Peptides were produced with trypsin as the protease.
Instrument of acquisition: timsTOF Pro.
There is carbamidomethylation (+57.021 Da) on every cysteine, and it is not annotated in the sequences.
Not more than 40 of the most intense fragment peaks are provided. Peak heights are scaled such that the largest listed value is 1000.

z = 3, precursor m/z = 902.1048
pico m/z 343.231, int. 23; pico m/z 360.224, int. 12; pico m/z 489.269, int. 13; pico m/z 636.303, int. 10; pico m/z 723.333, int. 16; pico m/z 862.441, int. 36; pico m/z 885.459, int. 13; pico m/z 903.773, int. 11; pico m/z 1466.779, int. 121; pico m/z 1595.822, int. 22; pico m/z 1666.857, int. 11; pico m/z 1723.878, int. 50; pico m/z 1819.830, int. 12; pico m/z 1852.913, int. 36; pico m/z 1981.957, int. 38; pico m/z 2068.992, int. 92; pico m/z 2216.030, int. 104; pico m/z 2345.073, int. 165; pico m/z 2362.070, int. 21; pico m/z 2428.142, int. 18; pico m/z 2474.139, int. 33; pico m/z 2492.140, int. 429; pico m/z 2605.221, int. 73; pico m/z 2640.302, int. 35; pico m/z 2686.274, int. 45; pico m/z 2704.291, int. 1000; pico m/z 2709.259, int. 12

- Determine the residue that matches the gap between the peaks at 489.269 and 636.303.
  Difference 147.034, in line with methionine (M) with oxidation (residue mass 147.035).

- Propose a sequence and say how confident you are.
  1) VLFEM[Oxidation]SEEGAEPQDKIQEEGVPVK, near certain

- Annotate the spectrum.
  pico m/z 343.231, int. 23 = y3; pico m/z 360.224, int. 12 = b3; pico m/z 489.269, int. 13 = b4; pico m/z 636.303, int. 10 = b5; pico m/z 723.333, int. 16 = b6; pico m/z 862.441, int. 36 = y16^2; pico m/z 885.459, int. 13 = y8; pico m/z 903.773, int. 11 = ?; pico m/z 1466.779, int. 121 = y13; pico m/z 1595.822, int. 22 = y14; pico m/z 1666.857, int. 11 = y15; pico m/z 1723.878, int. 50 = y16; pico m/z 1819.830, int. 12 = b16; pico m/z 1852.913, int. 36 = y17; pico m/z 1981.957, int. 38 = y18; pico m/z 2068.992, int. 92 = y19; pico m/z 2216.030, int. 104 = y20; pico m/z 2345.073, int. 165 = y21; pico m/z 2362.070, int. 21 = b21; pico m/z 2428.142, int. 18 = y22-64; pico m/z 2474.139, int. 33 = y22-18; pico m/z 2492.140, int. 429 = y22; pico m/z 2605.221, int. 73 = y23; pico m/z 2640.302, int. 35 = ?; pico m/z 2686.274, int. 45 = ?; pico m/z 2704.291, int. 1000 = prec; pico m/z 2709.259, int. 12 = ?

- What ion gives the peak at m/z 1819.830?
  That's b16 at m/z 1819.830, in other words the first 16 residues (VLFEMSEEGAEPQDKI), charge 1+.